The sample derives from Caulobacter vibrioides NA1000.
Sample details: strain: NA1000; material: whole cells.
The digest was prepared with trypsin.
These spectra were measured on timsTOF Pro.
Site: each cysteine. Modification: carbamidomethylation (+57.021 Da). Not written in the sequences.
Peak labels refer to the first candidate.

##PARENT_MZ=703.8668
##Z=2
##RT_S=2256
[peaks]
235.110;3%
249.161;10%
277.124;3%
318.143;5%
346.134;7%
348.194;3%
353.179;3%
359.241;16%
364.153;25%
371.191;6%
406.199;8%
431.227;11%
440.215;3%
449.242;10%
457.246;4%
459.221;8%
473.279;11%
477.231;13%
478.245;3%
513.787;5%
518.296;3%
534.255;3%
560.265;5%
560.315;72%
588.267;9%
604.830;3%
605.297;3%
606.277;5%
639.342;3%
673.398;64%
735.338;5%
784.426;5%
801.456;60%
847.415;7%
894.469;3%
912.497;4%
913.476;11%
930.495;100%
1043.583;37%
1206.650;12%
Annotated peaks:
359.241: y3
473.279: y4
560.315: y5
673.398: y6
801.456: y7
930.495: y8
1043.583: y9
1206.650: y10
639.342: y11 2+
364.153: b3
477.231: b4
606.277: b5
847.415: b7
784.426: y7-NH3
912.497: y8-H2O
913.476: y8-NH3
457.246: y8-NH3 2+
513.787: y9-NH3 2+
346.134: b3-H2O
459.221: b4-H2O
588.267: b5-H2O
449.242: a4
348.194: int AYI
353.179: int IEQ-H2O
371.191: int IEQ
406.199: int YIE
534.255: int YIEQ
Putative peptide: EAYIEQISNLAR (prob. 99%)
PTMs: none; Molecular formula: C61H99N17O21; Calculated mass: 1405.7201 Da; Matched intensity: 89%; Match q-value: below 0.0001; Protein: Putative acyl-CoA synthetase CCNA_01223 (CCNA_01223, A0A0H3C605); Organism: Caulobacter vibrioides; Measured neutral mass: 1405.719 Da; Order not fixed by the main ion series: L10-R12